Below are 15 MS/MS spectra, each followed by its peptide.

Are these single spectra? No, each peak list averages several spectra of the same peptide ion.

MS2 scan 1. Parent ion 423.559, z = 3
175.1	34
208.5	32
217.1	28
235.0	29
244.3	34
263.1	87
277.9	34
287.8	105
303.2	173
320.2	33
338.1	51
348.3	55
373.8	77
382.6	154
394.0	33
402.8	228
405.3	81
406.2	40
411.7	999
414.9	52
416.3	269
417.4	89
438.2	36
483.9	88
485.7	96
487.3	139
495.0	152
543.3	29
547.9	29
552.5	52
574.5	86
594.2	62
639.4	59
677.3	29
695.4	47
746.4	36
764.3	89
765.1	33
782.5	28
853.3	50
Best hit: FDIAFTSALQR, probability 0.99
Modified residues: none
Share of listed intensity explained: 75%
Source protein: Phosphoglycerate mutase (gpm1, P36623)
Residues the ladder does not order: F1-D2, I3-A4
Labelled peaks:
175.1	34	y1
208.5	32	unknown
217.1	28	unknown
235.0	29	unknown
244.3	34	y4 2+
263.1	87	b2
277.9	34	unknown
287.8	105	y5 2+
303.2	173	y2
320.2	33	unknown
338.1	51	unknown
348.3	55	unknown
373.8	77	unknown
382.6	154	b7-H2O 2+
394.0	33	unknown
402.8	228	y7-H2O 2+
405.3	81	unknown
406.2	40	unknown
411.7	999	y7 2+
414.9	52	unknown
416.3	269	y3
417.4	89	y3 isotope
438.2	36	unknown
483.9	88	b9 2+
485.7	96	unknown
487.3	139	y4
495.0	152	y9-H2O 2+
543.3	29	unknown
547.9	29	b10 2+
552.5	52	unknown
574.5	86	unknown
594.2	62	b5
639.4	59	unknown
677.3	29	b6-H2O
695.4	47	b6
746.4	36	unknown
764.3	89	b7-H2O
765.1	33	unknown
782.5	28	b7
853.3	50	b8

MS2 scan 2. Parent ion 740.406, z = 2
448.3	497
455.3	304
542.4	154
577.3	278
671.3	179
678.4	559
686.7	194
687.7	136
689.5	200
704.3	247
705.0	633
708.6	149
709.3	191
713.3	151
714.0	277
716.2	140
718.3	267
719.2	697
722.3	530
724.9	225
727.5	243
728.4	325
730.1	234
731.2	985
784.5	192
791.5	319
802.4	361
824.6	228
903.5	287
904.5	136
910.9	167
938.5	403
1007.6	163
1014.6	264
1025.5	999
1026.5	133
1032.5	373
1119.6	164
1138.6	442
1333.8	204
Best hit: GGQVISFLTESLTK, probability 0.99
Modified residues: none
Share of listed intensity explained: 60%
Source protein: Spindle pole body component alp4 (alp4, Q9Y705)
Residues the ladder does not order: G1-V4, L12-T13
Labelled peaks:
448.3	497	y4
455.3	304	b5
542.4	154	b6
577.3	278	y5
671.3	179	b7-H2O
678.4	559	y6
686.7	194	unknown
687.7	136	unknown
689.5	200	b7
704.3	247	unknown
705.0	633	unknown
708.6	149	unknown
709.3	191	unknown
713.3	151	unknown
714.0	277	unknown
716.2	140	unknown
718.3	267	unknown
719.2	697	unknown
722.3	530	unknown
724.9	225	unknown
727.5	243	unknown
728.4	325	unknown
730.1	234	unknown
731.2	985	prec-H2O 2+
784.5	192	b8-H2O
791.5	319	y7
802.4	361	b8
824.6	228	unknown
903.5	287	b9
904.5	136	b9 isotope
910.9	167	unknown
938.5	403	y8
1007.6	163	y9-H2O
1014.6	264	b10-H2O
1025.5	999	y9
1026.5	133	y9 isotope
1032.5	373	b10
1119.6	164	b11
1138.6	442	y10
1333.8	204	b13

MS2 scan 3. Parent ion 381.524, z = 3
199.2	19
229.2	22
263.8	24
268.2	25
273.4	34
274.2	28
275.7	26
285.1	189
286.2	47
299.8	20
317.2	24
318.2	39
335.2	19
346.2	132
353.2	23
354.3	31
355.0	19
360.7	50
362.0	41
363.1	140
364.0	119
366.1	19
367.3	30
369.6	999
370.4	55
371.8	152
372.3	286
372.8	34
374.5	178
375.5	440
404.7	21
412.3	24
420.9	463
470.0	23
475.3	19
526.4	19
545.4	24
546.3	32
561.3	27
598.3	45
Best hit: FHPGDNTGLGK, probability 0.95
Modified residues: none
Share of listed intensity explained: 40%
Source protein: Large ribosomal subunit protein bL27m (mrp7, Q9HDV5)
Residues the ladder does not order: F1-H2, P3-N6, L9-K11
Labelled peaks:
199.2	19	unknown
229.2	22	unknown
263.8	24	unknown
268.2	25	unknown
273.4	34	unknown
274.2	28	unknown
275.7	26	unknown
285.1	189	b2
286.2	47	unknown
299.8	20	unknown
317.2	24	y3
318.2	39	unknown
335.2	19	unknown
346.2	132	unknown
353.2	23	unknown
354.3	31	unknown
355.0	19	unknown
360.7	50	unknown
362.0	41	unknown
363.1	140	unknown
364.0	119	unknown
366.1	19	unknown
367.3	30	unknown
369.6	999	unknown
370.4	55	unknown
371.8	152	unknown
372.3	286	y8-H2O 2+
372.8	34	unknown
374.5	178	y4
375.5	440	prec-H2O 3+
404.7	21	unknown
412.3	24	unknown
420.9	463	y9-H2O 2+
470.0	23	unknown
475.3	19	y5
526.4	19	unknown
545.4	24	unknown
546.3	32	unknown
561.3	27	unknown
598.3	45	unknown

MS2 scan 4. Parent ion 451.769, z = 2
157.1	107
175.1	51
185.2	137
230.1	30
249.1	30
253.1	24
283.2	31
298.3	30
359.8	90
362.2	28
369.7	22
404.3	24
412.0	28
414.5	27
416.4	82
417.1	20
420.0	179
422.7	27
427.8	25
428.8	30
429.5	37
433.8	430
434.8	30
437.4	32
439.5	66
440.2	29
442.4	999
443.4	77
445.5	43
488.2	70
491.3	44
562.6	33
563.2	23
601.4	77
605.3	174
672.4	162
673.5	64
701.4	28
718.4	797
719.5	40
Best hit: AILNSSLGK, probability 0.99
Modified residues: none
Share of listed intensity explained: 60%
Source protein: Probable 5-formyltetrahydrofolate cyclo-ligase (SPBC1703.08c, Q9P7W2)
Residues the ladder does not order: S6-K9
Labelled peaks:
157.1	107	a2
175.1	51	unknown
185.2	137	b2
230.1	30	unknown
249.1	30	unknown
253.1	24	unknown
283.2	31	unknown
298.3	30	b3
359.8	90	y7 2+
362.2	28	unknown
369.7	22	unknown
404.3	24	y4
412.0	28	unknown
414.5	27	unknown
416.4	82	y8 2+
417.1	20	unknown
420.0	179	unknown
422.7	27	unknown
427.8	25	unknown
428.8	30	unknown
429.5	37	unknown
433.8	430	unknown
434.8	30	unknown
437.4	32	unknown
439.5	66	unknown
440.2	29	unknown
442.4	999	prec-H2O 2+
443.4	77	unknown
445.5	43	unknown
488.2	70	unknown
491.3	44	y5
562.6	33	unknown
563.2	23	unknown
601.4	77	unknown
605.3	174	y6
672.4	162	unknown
673.5	64	unknown
701.4	28	y7-NH3
718.4	797	y7
719.5	40	y7 isotope

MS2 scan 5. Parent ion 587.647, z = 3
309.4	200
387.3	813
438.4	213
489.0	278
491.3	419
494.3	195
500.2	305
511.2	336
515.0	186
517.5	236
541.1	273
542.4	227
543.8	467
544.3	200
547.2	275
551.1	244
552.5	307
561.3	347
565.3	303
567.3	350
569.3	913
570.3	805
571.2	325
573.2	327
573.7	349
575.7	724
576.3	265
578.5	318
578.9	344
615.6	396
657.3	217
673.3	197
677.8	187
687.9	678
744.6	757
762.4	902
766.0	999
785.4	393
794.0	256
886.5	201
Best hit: DPPALYQTLM[Oxidation]DIIVR, probability 0.99
Modified residues: oxidation on M10
Share of listed intensity explained: 39%
Source protein: Serine/threonine-protein kinase rio2 (rio2, Q9P7W5)
Residues the ladder does not order: D1-L5, D11-I12
Labelled peaks:
309.4	200	unknown
387.3	813	y3
438.4	213	y7 2+
489.0	278	y8 2+
491.3	419	b9-H2O 2+
494.3	195	b5
500.2	305	b9 2+ or y4
511.2	336	unknown
515.0	186	unknown
517.5	236	unknown
541.1	273	unknown
542.4	227	unknown
543.8	467	unknown
544.3	200	y9-NH3 2+ or y9-H2O 2+
547.2	275	unknown
551.1	244	unknown
552.5	307	unknown
561.3	347	unknown
565.3	303	unknown
567.3	350	unknown
569.3	913	unknown
570.3	805	unknown
571.2	325	unknown
573.2	327	unknown
573.7	349	b10 2+
575.7	724	unknown
576.3	265	unknown
578.5	318	unknown
578.9	344	unknown
615.6	396	unknown
657.3	217	b6
673.3	197	unknown
677.8	187	unknown
687.9	678	b12 2+
744.6	757	b13 2+
762.4	902	y6
766.0	999	unknown
785.4	393	b7
794.0	256	b14 2+
886.5	201	b8

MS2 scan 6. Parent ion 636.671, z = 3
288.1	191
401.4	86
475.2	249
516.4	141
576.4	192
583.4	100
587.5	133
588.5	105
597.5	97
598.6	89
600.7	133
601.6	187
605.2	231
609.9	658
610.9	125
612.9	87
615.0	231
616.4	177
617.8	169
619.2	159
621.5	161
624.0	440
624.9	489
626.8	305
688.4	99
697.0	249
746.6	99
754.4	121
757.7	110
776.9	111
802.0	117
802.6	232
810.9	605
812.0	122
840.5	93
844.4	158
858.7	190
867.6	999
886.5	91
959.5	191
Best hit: HAAPPLTNFDSLQDILR, probability 0.99
Modified residues: none
Share of listed intensity explained: 52%
Source protein: Exosome complex exonuclease dis3 (dis3, P37202)
Residues the ladder does not order: H1-L6, N8-F9, L12-Q13
Labelled peaks:
288.1	191	y2
401.4	86	y3
475.2	249	b9 2+
516.4	141	y4
576.4	192	b11 2+
583.4	100	unknown
587.5	133	b6
588.5	105	unknown
597.5	97	unknown
598.6	89	unknown
600.7	133	unknown
601.6	187	unknown
605.2	231	unknown
609.9	658	unknown
610.9	125	unknown
612.9	87	unknown
615.0	231	unknown
616.4	177	unknown
617.8	169	unknown
619.2	159	unknown
621.5	161	unknown
624.0	440	b12-H2O 2+
624.9	489	unknown
626.8	305	unknown
688.4	99	b7
697.0	249	b13 2+
746.6	99	unknown
754.4	121	b14 2+
757.7	110	unknown
776.9	111	unknown
802.0	117	b15-H2O 2+
802.6	232	b8 or b15-NH3 2+
810.9	605	b15 2+
812.0	122	unknown
840.5	93	unknown
844.4	158	y7
858.7	190	b16-H2O 2+
867.6	999	b16 2+
886.5	91	unknown
959.5	191	y8

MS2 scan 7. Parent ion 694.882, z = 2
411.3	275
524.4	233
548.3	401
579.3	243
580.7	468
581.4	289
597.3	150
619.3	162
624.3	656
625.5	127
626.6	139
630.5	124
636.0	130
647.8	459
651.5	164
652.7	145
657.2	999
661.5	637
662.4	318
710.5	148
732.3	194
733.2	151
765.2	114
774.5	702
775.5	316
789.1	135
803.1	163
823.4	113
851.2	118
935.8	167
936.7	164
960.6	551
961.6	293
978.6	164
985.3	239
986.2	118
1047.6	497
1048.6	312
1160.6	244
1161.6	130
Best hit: EVLSWILHYTK, probability 0.99
Modified residues: none
Share of listed intensity explained: 53%
Source protein: Dipeptidyl-peptidase 5 (SPBC1711.12, Q9P778)
Residues the ladder does not order: Y9-K11
Labelled peaks:
411.3	275	y3 or b4-H2O
524.4	233	y8 2+
548.3	401	y4
579.3	243	unknown
580.7	468	y9 2+
581.4	289	unknown
597.3	150	b5-H2O
619.3	162	unknown
624.3	656	unknown
625.5	127	unknown
626.6	139	unknown
630.5	124	y10 2+
636.0	130	unknown
647.8	459	unknown
651.5	164	unknown
652.7	145	unknown
657.2	999	unknown
661.5	637	y5
662.4	318	y5 isotope
710.5	148	b6-H2O
732.3	194	unknown
733.2	151	unknown
765.2	114	unknown
774.5	702	y6
775.5	316	y6 isotope
789.1	135	unknown
803.1	163	unknown
823.4	113	unknown
851.2	118	unknown
935.8	167	unknown
936.7	164	unknown
960.6	551	y7
961.6	293	y7 isotope
978.6	164	b8
985.3	239	unknown
986.2	118	unknown
1047.6	497	y8
1048.6	312	y8 isotope
1160.6	244	y9
1161.6	130	y9 isotope

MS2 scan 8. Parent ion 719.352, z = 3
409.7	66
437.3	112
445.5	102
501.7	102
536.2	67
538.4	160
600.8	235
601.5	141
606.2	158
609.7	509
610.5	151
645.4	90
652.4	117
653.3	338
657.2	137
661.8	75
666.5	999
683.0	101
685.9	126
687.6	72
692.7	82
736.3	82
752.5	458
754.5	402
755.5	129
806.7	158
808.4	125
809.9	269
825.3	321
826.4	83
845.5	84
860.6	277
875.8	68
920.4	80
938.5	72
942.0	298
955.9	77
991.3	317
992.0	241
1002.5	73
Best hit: HWEHIDALSELATDTYVR, probability 0.99
Modified residues: none
Share of listed intensity explained: 74%
Source protein: Replication factor A protein 2 (ssb2, Q92373)
Residues the ladder does not order: H1-D6, S9-E10
Labelled peaks:
409.7	66	b6 2+
437.3	112	y3
445.5	102	b7 2+
501.7	102	b8 2+
536.2	67	b9-H2O 2+
538.4	160	y4
600.8	235	b10-H2O 2+
601.5	141	unknown
606.2	158	unknown
609.7	509	b10 2+
610.5	151	unknown
645.4	90	unknown
652.4	117	unknown
653.3	338	y5
657.2	137	unknown
661.8	75	unknown
666.5	999	b11 2+
683.0	101	unknown
685.9	126	unknown
687.6	72	unknown
692.7	82	unknown
736.3	82	unknown
752.5	458	b13 2+
754.5	402	y6
755.5	129	y6 isotope
806.7	158	unknown
808.4	125	y7-NH3
809.9	269	b14 2+
825.3	321	y7
826.4	83	y7 isotope
845.5	84	unknown
860.6	277	b15 2+
875.8	68	unknown
920.4	80	y8-H2O
938.5	72	y8
942.0	298	b16 2+
955.9	77	unknown
991.3	317	b17 2+
992.0	241	unknown
1002.5	73	b8

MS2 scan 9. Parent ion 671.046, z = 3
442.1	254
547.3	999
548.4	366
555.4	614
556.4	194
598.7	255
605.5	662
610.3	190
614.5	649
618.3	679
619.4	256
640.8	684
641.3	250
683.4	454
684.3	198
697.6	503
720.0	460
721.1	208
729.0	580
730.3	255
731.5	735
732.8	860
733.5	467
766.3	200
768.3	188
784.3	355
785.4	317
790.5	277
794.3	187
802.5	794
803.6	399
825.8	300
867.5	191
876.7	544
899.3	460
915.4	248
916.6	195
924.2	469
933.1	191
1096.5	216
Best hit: IAEQIGATPSQLALAWTLK, probability 0.99
Modified residues: none
Share of listed intensity explained: 75%
Source protein: Putative voltage-gated potassium channel subunit beta (SPCC965.06, O59826)
Residues the ladder does not order: I1-Q4, G6-A7, P9-Q11
Labelled peaks:
442.1	254	b4
547.3	999	y4
548.4	366	y4 isotope
555.4	614	b5
556.4	194	b5 isotope
598.7	255	unknown
605.5	662	b12 2+
610.3	190	unknown
614.5	649	y11 2+
618.3	679	y5
619.4	256	y5 isotope
640.8	684	b13 2+
641.3	250	unknown
683.4	454	b7
684.3	198	b7 isotope
697.6	503	b14 2+
720.0	460	unknown
721.1	208	unknown
729.0	580	y14 2+
730.3	255	unknown
731.5	735	y6
732.8	860	b15 2+
733.5	467	unknown
766.3	200	unknown
768.3	188	unknown
784.3	355	b8
785.4	317	unknown
790.5	277	unknown
794.3	187	unknown
802.5	794	y7
803.6	399	y7 isotope
825.8	300	b16 2+
867.5	191	b17-H2O 2+
876.7	544	b17 2+
899.3	460	unknown
915.4	248	unknown
916.6	195	unknown
924.2	469	b18-H2O 2+
933.1	191	b18 2+
1096.5	216	b11

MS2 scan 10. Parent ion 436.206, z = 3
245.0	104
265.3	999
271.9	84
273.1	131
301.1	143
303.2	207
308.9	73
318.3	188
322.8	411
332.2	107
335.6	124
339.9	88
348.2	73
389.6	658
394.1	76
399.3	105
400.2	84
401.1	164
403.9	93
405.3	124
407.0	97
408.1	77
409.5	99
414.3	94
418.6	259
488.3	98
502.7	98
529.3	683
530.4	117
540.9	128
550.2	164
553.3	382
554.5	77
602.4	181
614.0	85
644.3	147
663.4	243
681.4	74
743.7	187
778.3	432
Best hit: DRYDIDPEQR, probability 0.99
Modified residues: none
Share of listed intensity explained: 55%
Source protein: DNA-directed RNA polymerase II subunit RPB2 (rpb2, Q02061)
Residues the ladder does not order: D1-D4, P7-E8, Q9-R10
Labelled peaks:
245.0	104	unknown
265.3	999	y4 2+
271.9	84	unknown
273.1	131	unknown
301.1	143	unknown
303.2	207	y2
308.9	73	unknown
318.3	188	unknown
322.8	411	y5 2+
332.2	107	b5 2+
335.6	124	unknown
339.9	88	unknown
348.2	73	unknown
389.6	658	b6 2+
394.1	76	unknown
399.3	105	unknown
400.2	84	unknown
401.1	164	unknown
403.9	93	unknown
405.3	124	unknown
407.0	97	unknown
408.1	77	unknown
409.5	99	unknown
414.3	94	unknown
418.6	259	unknown
488.3	98	unknown
502.7	98	b8 2+
529.3	683	y4
530.4	117	y4 isotope
540.9	128	unknown
550.2	164	b4
553.3	382	unknown
554.5	77	unknown
602.4	181	unknown
614.0	85	unknown
644.3	147	y5
663.4	243	b5
681.4	74	unknown
743.7	187	unknown
778.3	432	b6

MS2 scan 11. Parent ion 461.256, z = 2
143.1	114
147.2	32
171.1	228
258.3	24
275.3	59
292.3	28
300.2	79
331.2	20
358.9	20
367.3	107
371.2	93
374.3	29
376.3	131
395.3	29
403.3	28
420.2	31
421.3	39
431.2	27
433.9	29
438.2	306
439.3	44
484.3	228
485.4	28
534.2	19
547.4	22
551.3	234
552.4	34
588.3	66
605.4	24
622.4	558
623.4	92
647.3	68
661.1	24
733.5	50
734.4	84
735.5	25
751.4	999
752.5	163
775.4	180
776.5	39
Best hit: GLEALYQK, probability 0.99
Modified residues: none
Share of listed intensity explained: 91%
Source protein: Glutathione peroxidase-like peroxiredoxin gpx1 (gpx1, O59858)
Residues the ladder does not order: G1-L2
Labelled peaks:
143.1	114	a2
147.2	32	y1
171.1	228	b2
258.3	24	unknown
275.3	59	y2
292.3	28	unknown
300.2	79	b3
331.2	20	unknown
358.9	20	unknown
367.3	107	y6-H2O 2+
371.2	93	b4
374.3	29	unknown
376.3	131	y6 2+
395.3	29	unknown
403.3	28	unknown
420.2	31	y3-H2O
421.3	39	y3-NH3
431.2	27	unknown
433.9	29	unknown
438.2	306	y3
439.3	44	y3 isotope
484.3	228	b5
485.4	28	b5 isotope
534.2	19	y4-NH3
547.4	22	unknown
551.3	234	y4
552.4	34	y4 isotope
588.3	66	unknown
605.4	24	y5-NH3
622.4	558	y5
623.4	92	y5 isotope
647.3	68	b6
661.1	24	unknown
733.5	50	unknown
734.4	84	y6-NH3
735.5	25	y6-NH3 isotope
751.4	999	y6
752.5	163	y6 isotope
775.4	180	b7
776.5	39	b7 isotope

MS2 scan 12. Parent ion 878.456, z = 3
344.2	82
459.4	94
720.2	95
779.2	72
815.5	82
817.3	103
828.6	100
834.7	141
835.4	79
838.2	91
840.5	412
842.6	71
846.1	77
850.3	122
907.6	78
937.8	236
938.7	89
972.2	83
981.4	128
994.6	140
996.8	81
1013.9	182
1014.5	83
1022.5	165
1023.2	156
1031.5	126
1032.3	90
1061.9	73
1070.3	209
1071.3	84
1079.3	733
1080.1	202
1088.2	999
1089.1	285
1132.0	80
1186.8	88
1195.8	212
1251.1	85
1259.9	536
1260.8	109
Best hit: IAQQSISSGAALRELSNFSTISQQP, probability 0.99
Modified residues: none
Share of listed intensity explained: 55%
Source protein: Anthranilate phosphoribosyltransferase (trp4, O60122)
Residues the ladder does not order: I1-S8, G9-A10, L12-N17
Labelled peaks:
344.2	82	unknown
459.4	94	y4
720.2	95	unknown
779.2	72	unknown
815.5	82	b8
817.3	103	unknown
828.6	100	unknown
834.7	141	unknown
835.4	79	unknown
838.2	91	unknown
840.5	412	unknown
842.6	71	unknown
846.1	77	y15 2+
850.3	122	unknown
907.6	78	y8
937.8	236	b18 2+
938.7	89	unknown
972.2	83	b19-H2O 2+
981.4	128	b19 2+
994.6	140	unknown
996.8	81	unknown
1013.9	182	unknown
1014.5	83	b11
1022.5	165	b20-H2O 2+
1023.2	156	unknown
1031.5	126	b20 2+
1032.3	90	unknown
1061.9	73	unknown
1070.3	209	unknown
1071.3	84	unknown
1079.3	733	b21-H2O 2+
1080.1	202	unknown
1088.2	999	b21 2+
1089.1	285	unknown
1132.0	80	b22 2+
1186.8	88	b23-H2O 2+
1195.8	212	b23 2+
1251.1	85	unknown
1259.9	536	b24 2+
1260.8	109	unknown

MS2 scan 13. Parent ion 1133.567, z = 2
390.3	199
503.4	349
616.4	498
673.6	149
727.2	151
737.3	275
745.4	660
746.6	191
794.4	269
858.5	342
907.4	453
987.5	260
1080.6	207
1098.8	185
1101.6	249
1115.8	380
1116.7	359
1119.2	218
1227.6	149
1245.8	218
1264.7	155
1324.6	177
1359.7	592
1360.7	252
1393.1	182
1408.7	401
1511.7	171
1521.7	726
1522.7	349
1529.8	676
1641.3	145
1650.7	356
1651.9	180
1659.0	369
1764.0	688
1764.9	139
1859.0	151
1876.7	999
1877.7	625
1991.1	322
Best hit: AYM[Oxidation]IIEGLNEEEIELLNTR, probability 0.99
Modified residues: oxidation on M3
Share of listed intensity explained: 80%
Source protein: Tyrosine-protein phosphatase 3 (pyp3, P32587)
Residues the ladder does not order: A1-I5, T18-R19
Labelled peaks:
390.3	199	y3
503.4	349	y4
616.4	498	y5
673.6	149	unknown
727.2	151	unknown
737.3	275	b6
745.4	660	y6
746.6	191	y6 isotope
794.4	269	b7
858.5	342	y7
907.4	453	b8
987.5	260	y8
1080.6	207	unknown
1098.8	185	unknown
1101.6	249	unknown
1115.8	380	unknown
1116.7	359	unknown
1119.2	218	unknown
1227.6	149	y10-H2O
1245.8	218	y10
1264.7	155	unknown
1324.6	177	unknown
1359.7	592	y11
1360.7	252	y11 isotope
1393.1	182	unknown
1408.7	401	b12
1511.7	171	y13-H2O
1521.7	726	b13
1522.7	349	b13 isotope
1529.8	676	y13
1641.3	145	unknown
1650.7	356	b14
1651.9	180	unknown
1659.0	369	y14
1764.0	688	b15
1764.9	139	b15 isotope
1859.0	151	b16-H2O
1876.7	999	b16
1877.7	625	b16 isotope
1991.1	322	b17

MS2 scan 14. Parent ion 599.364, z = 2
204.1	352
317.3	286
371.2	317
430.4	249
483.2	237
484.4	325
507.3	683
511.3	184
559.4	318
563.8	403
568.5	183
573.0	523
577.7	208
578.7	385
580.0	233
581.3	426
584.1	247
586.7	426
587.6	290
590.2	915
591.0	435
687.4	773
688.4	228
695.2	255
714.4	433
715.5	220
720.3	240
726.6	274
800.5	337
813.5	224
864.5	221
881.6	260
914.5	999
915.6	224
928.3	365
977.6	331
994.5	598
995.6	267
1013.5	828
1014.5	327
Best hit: IAVNLQELIGK, probability 0.99
Modified residues: none
Share of listed intensity explained: 54%
Source protein: CENP-B homolog protein 2 (cbh2, O60108)
Residues the ladder does not order: I1-A2, G10-K11
Labelled peaks:
204.1	352	y2
317.3	286	y3
371.2	317	unknown
430.4	249	y4
483.2	237	unknown
484.4	325	unknown
507.3	683	y9 2+
511.3	184	b5
559.4	318	y5
563.8	403	unknown
568.5	183	unknown
573.0	523	unknown
577.7	208	unknown
578.7	385	unknown
580.0	233	unknown
581.3	426	unknown
584.1	247	unknown
586.7	426	unknown
587.6	290	unknown
590.2	915	prec-H2O 2+
591.0	435	unknown
687.4	773	y6
688.4	228	y6 isotope
695.2	255	unknown
714.4	433	unknown
715.5	220	unknown
720.3	240	unknown
726.6	274	unknown
800.5	337	y7
813.5	224	unknown
864.5	221	b8-NH3
881.6	260	b8
914.5	999	y8
915.6	224	y8 isotope
928.3	365	unknown
977.6	331	b9-NH3
994.5	598	b9
995.6	267	unknown
1013.5	828	y9
1014.5	327	y9 isotope

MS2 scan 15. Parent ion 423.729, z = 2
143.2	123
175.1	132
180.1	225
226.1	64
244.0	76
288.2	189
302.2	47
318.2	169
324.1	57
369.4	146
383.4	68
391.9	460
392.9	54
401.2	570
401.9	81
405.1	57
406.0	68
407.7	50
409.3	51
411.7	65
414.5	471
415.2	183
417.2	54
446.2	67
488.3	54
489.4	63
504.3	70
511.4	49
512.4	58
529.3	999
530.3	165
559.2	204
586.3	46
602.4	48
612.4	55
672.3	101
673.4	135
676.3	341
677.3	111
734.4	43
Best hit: ACLLQGNK, probability 0.99
Modified residues: none
Share of listed intensity explained: 53%
Source protein: Clustered mitochondria protein homolog (clu1, O59742)
Residues the ladder does not order: A1-C2, N7-K8
Labelled peaks:
143.2	123	unknown
175.1	132	b2
180.1	225	unknown
226.1	64	unknown
244.0	76	unknown
288.2	189	b3
302.2	47	unknown
318.2	169	y3
324.1	57	unknown
369.4	146	unknown
383.4	68	unknown
391.9	460	unknown
392.9	54	unknown
401.2	570	b4
401.9	81	unknown
405.1	57	unknown
406.0	68	unknown
407.7	50	unknown
409.3	51	unknown
411.7	65	unknown
414.5	471	prec-H2O 2+
415.2	183	unknown
417.2	54	unknown
446.2	67	y4
488.3	54	unknown
489.4	63	unknown
504.3	70	unknown
511.4	49	b5-H2O
512.4	58	b5-NH3
529.3	999	b5
530.3	165	b5 isotope
559.2	204	y5
586.3	46	b6
602.4	48	unknown
612.4	55	unknown
672.3	101	y6 or a7
673.4	135	unknown
676.3	341	unknown
677.3	111	unknown
734.4	43	unknown

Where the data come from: The biological source of the sample is Schizosaccharomyces pombe. MS2 fragmentation method: CID. Fragment masses are of low resolution, good to about 0.5 m/z.